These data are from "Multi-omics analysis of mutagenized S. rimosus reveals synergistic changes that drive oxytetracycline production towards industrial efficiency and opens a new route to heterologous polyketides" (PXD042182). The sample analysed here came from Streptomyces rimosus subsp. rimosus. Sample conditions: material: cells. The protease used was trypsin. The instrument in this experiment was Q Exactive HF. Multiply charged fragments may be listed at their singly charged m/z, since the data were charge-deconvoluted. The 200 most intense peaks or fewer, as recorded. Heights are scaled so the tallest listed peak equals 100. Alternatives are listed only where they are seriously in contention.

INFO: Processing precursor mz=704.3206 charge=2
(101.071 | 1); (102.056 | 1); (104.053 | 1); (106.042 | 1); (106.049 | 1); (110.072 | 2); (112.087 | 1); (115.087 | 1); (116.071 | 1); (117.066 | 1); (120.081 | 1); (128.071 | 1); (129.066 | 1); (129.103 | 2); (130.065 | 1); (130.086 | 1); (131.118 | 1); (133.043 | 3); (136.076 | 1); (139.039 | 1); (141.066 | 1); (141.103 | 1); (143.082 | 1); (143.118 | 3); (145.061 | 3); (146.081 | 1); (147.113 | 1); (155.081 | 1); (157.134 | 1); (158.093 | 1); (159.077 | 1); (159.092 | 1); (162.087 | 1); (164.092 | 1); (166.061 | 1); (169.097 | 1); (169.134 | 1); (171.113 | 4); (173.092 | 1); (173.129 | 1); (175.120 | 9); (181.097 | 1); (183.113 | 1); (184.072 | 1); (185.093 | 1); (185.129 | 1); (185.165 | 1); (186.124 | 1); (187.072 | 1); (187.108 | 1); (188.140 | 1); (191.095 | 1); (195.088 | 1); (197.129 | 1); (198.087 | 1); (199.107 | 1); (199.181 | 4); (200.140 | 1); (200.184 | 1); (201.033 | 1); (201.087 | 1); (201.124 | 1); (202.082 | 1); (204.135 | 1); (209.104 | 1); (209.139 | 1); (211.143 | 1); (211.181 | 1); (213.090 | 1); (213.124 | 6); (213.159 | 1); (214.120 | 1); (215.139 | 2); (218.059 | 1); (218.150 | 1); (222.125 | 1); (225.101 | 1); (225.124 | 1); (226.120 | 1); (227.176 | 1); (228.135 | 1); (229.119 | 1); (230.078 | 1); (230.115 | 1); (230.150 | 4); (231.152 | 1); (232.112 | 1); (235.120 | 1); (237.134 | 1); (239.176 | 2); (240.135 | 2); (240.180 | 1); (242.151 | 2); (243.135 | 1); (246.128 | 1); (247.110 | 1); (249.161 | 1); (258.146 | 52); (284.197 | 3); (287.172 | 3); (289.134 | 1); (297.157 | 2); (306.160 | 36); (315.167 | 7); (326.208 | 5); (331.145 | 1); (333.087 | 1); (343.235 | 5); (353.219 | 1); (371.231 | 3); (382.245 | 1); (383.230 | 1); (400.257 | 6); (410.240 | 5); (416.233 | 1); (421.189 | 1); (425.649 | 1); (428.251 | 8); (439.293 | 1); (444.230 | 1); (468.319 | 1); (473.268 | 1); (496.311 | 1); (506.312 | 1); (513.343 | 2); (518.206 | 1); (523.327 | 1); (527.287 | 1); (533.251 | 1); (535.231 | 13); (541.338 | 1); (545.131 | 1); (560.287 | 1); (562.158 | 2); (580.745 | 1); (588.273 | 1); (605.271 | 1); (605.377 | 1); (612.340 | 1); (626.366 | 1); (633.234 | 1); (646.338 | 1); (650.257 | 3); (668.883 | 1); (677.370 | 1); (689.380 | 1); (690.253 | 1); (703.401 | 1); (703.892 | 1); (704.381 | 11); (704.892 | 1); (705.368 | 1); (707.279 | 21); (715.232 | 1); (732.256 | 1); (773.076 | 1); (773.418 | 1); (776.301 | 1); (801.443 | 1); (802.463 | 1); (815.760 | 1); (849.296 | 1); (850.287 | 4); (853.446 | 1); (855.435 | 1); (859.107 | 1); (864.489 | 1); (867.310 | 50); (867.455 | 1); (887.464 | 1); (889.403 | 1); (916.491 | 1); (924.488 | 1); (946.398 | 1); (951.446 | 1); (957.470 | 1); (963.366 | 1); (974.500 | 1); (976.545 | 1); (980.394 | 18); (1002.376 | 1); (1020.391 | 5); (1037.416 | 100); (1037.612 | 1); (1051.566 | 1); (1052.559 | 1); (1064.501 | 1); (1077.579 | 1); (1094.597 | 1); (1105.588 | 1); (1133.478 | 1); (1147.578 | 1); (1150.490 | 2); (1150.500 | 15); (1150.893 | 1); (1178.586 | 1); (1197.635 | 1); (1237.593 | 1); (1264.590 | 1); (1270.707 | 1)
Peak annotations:
104.053 imm. M
112.087 imm. R-NH3
117.066 a2
133.043 imm. C(cam)
143.118 int(GL-CO)
145.061 b2
158.093 y1-NH3
171.113 int(GL)
175.120 y1
199.181 int(LI-CO)
200.184 int(LI-CO) M+1
202.082 int(DN-CO)
218.059 int(C(cam)G)
227.176 int(LI)
230.078 int(DN)
230.150 a3
231.152 a3 M+1
240.135 b3-H2O
258.146 b3
284.197 int(GLI)
289.134 y2-NH3
306.160 y2
331.145 int(GLC(cam))
333.087 int(C(cam)GD)
343.235 a4
353.219 b4-H2O
371.231 b4
400.257 a5
410.240 b5-H2O
421.189 y3
425.649 y7-NH3++
428.251 b5
444.230 int(IGLC(cam))
513.343 a6
518.206 y4-NH3
523.327 b6-H2O
535.231 y4
541.338 b6
633.234 y5-NH3
650.257 y5
690.253 y6-NH3
707.279 y6
849.296 y7-H2O
850.287 y7-NH3
867.310 y7
963.366 y8-NH3
980.394 y8
1020.391 y9-NH3
1037.416 y9
1133.478 y10-NH3
1150.500 y10
Peptide call: SGLIGLC(cam)GDNDMR
Confidence: 99%
Modified residues: carbamidomethylation on C7
Monoisotopic mass: 1406.6282 Da
Explained intensity: 76%
Backbone bonds with an ion: 11 of 12
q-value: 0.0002
Protein's organism: Streptomyces rimosus
Order taken from the database: S1-G2